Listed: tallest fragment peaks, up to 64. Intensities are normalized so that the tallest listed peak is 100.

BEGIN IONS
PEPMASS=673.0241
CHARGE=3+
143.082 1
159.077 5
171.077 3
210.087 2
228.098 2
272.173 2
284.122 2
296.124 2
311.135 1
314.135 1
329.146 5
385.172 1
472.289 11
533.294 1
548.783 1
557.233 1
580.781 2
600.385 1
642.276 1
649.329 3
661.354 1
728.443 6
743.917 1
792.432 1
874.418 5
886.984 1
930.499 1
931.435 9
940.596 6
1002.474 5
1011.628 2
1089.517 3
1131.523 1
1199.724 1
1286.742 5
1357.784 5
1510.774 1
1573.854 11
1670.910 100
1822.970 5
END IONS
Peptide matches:
1. ASSTPSEASSTALVQKPVTR [near certain]
Mods: none
Chemical formula: C84H145N25O32
Theoretical neutral mass: 2016.0487 Da
Precursor mass error: +0.9 ppm
Matched intensity: 76%
Backbone bonds with an ion: 12 of 19
Observed mass: 2016.050 Da
Identified fragments:
1670.910: y16+
472.289: y4+
1573.854: y15+
940.596: y8+
728.443: y6+
1357.784: y13+
159.077: b2+
1286.742: y12+
329.146: b4-H2O+
1011.628: y9+
228.098: b3-H2O+
296.124: int(PSE-H2O)
600.385: y5+
1199.724: y11+
743.917: y14++
314.135: int(PSE)
385.172: int(PSEA)
642.276: b7-H2O+

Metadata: The material is from Mus musculus. The sample: material: RNA pull-down eluate from differentiated neuronal cell lysate; extract: desthiobiotinylated RNA affinity purification. Protein digestion was performed with trypsin. Acquisition instrument: Q Exactive HF. Peaks come from MaxQuant's processed lists, in which most multiply charged fragments are given as 1+.